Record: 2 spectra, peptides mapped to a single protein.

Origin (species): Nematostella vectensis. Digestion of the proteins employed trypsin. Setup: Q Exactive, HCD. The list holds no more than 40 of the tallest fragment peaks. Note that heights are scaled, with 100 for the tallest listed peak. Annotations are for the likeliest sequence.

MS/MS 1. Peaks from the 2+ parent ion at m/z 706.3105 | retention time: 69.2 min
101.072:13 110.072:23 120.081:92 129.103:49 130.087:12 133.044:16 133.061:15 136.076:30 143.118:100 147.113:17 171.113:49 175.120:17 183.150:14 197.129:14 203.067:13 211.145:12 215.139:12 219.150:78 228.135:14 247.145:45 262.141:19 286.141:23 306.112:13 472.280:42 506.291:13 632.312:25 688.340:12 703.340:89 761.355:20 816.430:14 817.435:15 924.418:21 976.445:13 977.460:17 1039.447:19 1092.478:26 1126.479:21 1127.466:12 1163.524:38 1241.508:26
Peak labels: 147.11 is y1 | 262.14 is y2 | 472.28 is y4 | 632.31 is y5 | 761.36 is y6 | 924.42 is y7 | 1039.45 is y8 | 1126.48 is y9 | 1241.51 is y10 | 171.11 is b2 | 286.14 is b3 | 129.10 is y1-18 | 130.09 is y1-17 | 143.12 is a2 | 133.04 is imm. C(cam) | 136.08 is imm. Y
Match: GLDSDYEC(+57.02)PIDK [99%]

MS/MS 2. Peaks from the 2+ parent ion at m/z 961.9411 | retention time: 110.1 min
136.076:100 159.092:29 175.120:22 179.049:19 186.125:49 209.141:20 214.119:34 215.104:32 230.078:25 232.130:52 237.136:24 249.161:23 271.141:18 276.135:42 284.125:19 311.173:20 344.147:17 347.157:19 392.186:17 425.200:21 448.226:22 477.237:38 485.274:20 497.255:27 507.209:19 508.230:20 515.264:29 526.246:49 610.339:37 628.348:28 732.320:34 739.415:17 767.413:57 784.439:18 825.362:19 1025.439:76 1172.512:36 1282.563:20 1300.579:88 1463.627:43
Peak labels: 232.13 is y2 | 347.16 is y3 | 237.14 is b2 | 425.20 is b4 | 526.25 is b5 | 825.36 is b8 | 1025.44 is b10 | 1172.51 is b11 | 1300.58 is b12 | 1463.63 is b13 | 732.32 is b13(2+) | 214.12 is y2-18 | 215.10 is y2-17 | 508.23 is b5-18 | 1282.56 is b12-18 | 209.14 is a2 | 230.08 is internal DN | 276.14 is internal FQ | 392.19 is internal YLD | 136.08 is imm. Y
Match: HVGMTPSDAEFQYLDNV [99%]

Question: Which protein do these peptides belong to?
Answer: FERM domain-containing protein (NEMVEDRAFT_v1g176215, A7T1E3).

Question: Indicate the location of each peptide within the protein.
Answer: GLDSDYECPIDK (15-26), HVGMTPSDAEFQYLDNV (173-189).

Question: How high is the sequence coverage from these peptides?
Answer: Together they cover 29 out of 419 residues (7%).